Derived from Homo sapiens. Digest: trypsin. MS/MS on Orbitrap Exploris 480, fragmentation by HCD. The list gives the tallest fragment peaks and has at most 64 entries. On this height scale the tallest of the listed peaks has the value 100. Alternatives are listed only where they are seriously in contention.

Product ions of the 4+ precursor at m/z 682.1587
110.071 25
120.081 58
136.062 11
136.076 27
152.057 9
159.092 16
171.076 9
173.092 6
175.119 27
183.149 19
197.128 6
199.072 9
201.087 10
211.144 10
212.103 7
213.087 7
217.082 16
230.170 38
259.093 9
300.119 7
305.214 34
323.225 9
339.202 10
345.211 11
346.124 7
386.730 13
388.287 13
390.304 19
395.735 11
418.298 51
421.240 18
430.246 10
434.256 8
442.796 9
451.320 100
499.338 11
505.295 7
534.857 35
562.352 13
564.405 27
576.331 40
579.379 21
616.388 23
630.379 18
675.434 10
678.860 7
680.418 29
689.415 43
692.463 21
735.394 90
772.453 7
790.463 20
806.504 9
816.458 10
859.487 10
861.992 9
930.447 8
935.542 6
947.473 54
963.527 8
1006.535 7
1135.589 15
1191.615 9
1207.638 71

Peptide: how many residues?
Peptide length = 15 residues.

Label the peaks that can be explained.
451.320 is y1 +K[+304.2071], 564.405 is y2 +I, 692.463 is y3 +Q, 442.796 is b2²⁺ +[+304.2071]-K[+304.2071]F, 499.338 is b3²⁺ +I, 534.857 is b4²⁺ +A, 616.388 is b5²⁺ +Y, 680.418 is b6²⁺ +Q, 861.992 is b9²⁺ +FTD, 675.434 is y3-NH3, 339.202 is PLQ internal, 120.081 is imm(F), 136.076 is imm(Y), 305.214 is cleaved tag

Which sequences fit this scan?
{"[+304.2071]-K[+304.2071]FIAYQFTDTPLQIK[+304.2071]": "99%"}